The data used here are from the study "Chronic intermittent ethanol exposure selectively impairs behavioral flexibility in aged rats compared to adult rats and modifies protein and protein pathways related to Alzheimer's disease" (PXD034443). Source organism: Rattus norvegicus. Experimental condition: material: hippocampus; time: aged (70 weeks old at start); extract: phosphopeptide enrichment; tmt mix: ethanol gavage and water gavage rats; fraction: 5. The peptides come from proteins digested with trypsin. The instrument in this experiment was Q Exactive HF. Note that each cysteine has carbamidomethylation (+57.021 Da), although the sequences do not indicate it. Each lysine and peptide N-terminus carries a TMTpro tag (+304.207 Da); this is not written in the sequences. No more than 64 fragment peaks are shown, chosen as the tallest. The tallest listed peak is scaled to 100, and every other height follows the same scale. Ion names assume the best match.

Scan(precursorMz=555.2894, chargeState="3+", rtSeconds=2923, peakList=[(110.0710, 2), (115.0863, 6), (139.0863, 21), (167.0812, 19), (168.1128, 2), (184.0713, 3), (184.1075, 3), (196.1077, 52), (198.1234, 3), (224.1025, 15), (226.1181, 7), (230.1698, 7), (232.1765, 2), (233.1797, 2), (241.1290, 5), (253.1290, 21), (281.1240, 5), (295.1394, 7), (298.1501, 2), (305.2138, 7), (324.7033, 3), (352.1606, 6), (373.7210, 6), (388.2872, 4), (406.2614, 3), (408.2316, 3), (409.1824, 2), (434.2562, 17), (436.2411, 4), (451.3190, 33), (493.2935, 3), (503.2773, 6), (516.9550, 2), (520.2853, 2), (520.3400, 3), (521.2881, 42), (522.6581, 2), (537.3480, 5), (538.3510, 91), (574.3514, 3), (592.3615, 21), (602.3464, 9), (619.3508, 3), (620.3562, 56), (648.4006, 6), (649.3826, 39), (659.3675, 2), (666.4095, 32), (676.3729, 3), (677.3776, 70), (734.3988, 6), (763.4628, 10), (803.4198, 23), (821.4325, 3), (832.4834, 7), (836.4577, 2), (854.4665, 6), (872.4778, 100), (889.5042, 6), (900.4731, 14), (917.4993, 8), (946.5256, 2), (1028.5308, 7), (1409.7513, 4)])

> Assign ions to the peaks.
- y1, 451.3190
- y2, 538.3510
- y3, 666.4095
- y4, 763.4628
- b1, 434.2562
- b2, 521.2881
- b3, 620.3562
- b4, 677.3776
- b5, 734.3988
- y2-H2O, 520.3400
- y3-H2O, 648.4006
- y3-NH3, 649.3826
- y3-H2O++, 324.7033
- y4-NH3++, 373.7210
- y5-H3PO4, 832.4834
- y6-H3PO4, 889.5042
- y7-H3PO4, 946.5256
- b2-H2O, 503.2773
- b3-H2O, 602.3464
- b4-H2O, 659.3675
- b6-H3PO4, 803.4198
- b7-H3PO4, 900.4731
- b8-H3PO4, 1028.5308
- a1, 406.2614
- a2, 493.2935
- a3, 592.3615
- internal PQ-CO, 198.1234
- internal PQ, 226.1181
- intact tag, 305.2138

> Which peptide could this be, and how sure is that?
ESVGGS[Phospho]PQSK - 0.99

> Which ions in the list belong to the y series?
y1, y2, y3 and y4.